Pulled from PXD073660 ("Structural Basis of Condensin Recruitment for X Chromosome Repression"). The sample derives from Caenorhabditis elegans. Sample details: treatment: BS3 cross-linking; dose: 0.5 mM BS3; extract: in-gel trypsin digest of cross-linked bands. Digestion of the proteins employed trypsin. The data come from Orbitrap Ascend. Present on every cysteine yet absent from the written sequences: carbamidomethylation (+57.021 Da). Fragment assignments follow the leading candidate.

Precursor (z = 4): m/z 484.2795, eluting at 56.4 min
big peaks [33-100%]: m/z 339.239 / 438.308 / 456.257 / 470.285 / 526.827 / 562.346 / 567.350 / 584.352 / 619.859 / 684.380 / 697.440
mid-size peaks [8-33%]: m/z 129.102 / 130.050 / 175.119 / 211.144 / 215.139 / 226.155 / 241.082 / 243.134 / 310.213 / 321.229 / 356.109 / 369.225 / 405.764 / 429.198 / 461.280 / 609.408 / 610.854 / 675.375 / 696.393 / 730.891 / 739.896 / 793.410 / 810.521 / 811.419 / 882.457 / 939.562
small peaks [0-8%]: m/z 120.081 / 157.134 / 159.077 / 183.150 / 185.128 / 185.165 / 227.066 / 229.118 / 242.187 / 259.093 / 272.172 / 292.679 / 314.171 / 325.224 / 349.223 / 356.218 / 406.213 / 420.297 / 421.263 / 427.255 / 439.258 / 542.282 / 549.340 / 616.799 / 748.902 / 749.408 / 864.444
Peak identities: 175.12 = y1 +R | 272.17 = y2 +P | 369.23 = y3 +P | 456.26 = y4 +S | 584.35 = y5 +K | 292.68 = y5^2 | 697.44 = y6 +L | 349.22 = y6^2 | 810.52 = y7 +I | 405.76 = y7^2 | 939.56 = y8 +E | 470.29 = y8^2 | 526.83 = y9^2 +L | 562.35 = y10^2 +A | 619.86 = y11^2 +D | 684.38 = y12^2 +E | 748.90 = y13^2 +E | 226.16 = b2 +KP | 339.24 = b3 +L | 438.31 = b4 +V | 567.35 = b5 +E | 696.39 = b6 +E | 811.42 = b7 +D | 406.21 = b7^2 | 882.46 = b8 +A | 461.28 = y8-18^2 | 610.85 = y11-18^2 | 675.38 = y12-18^2 | 739.90 = y13-18^2 | 321.23 = b3-18 | 420.30 = b4-18 | 211.14 = b4-17^2 | 549.34 = b5-18 | 793.41 = b7-18 | 864.44 = b8-18 | 157.13 = int. AL-28 | 185.13 = int. AL | 215.14 = int. LE-28 | 229.12 = int. VE | 241.08 = int. EE-18 | 242.19 = int. LK | 243.13 = int. LE | 259.09 = int. EE | 310.21 = int. PLV | 314.17 = int. ALE | 356.22 = int. LEI | 427.26 = int. ALEI | 429.20 = int. EDAL | 439.26 = int. PLVE | 749.41 = y13^2 isotope
Candidate peptides:
* KPLVEEDALEILKSPPR | near certain, 99%
PTMs: none
Error: +0.2 ppm
Explained intensity: 90%
Bond coverage: 15 of 16
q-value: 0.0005
Source protein: Condensin complex subunit capg-1 (capg-1, G5EFJ4)
Protein positions: 1102-1118
Organism: Caenorhabditis elegans